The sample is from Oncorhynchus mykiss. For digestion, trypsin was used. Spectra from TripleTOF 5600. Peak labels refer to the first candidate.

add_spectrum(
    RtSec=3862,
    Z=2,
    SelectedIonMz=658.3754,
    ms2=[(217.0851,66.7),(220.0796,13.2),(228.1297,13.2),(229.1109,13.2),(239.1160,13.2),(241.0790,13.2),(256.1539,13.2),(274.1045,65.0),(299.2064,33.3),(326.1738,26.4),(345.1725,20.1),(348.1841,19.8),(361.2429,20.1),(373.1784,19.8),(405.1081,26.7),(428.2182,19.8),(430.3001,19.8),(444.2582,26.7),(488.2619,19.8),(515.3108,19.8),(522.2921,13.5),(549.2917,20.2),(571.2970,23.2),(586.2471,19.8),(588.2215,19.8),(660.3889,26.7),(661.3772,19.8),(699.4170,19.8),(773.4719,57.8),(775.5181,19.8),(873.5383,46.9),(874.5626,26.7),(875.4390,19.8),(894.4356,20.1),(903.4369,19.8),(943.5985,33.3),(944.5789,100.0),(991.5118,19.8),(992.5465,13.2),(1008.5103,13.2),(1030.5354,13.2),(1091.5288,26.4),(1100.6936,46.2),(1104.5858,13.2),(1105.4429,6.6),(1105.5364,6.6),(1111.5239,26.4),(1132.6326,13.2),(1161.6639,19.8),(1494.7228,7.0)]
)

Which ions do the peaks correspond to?
430.3001,y4
660.3889,y6
773.4719,y7
943.5985,y9
217.0851,b2
274.1045,b3
373.1784,b4

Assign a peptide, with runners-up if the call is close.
{"SEGVAVITEALVK": 0.99}

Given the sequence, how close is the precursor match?
Error -2.5 ppm vs. calculated m/z 658.3770.

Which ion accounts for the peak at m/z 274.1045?
The ion observed at m/z 274.1045 is b3. It represents the first 3 residues (SEG), charge 1+.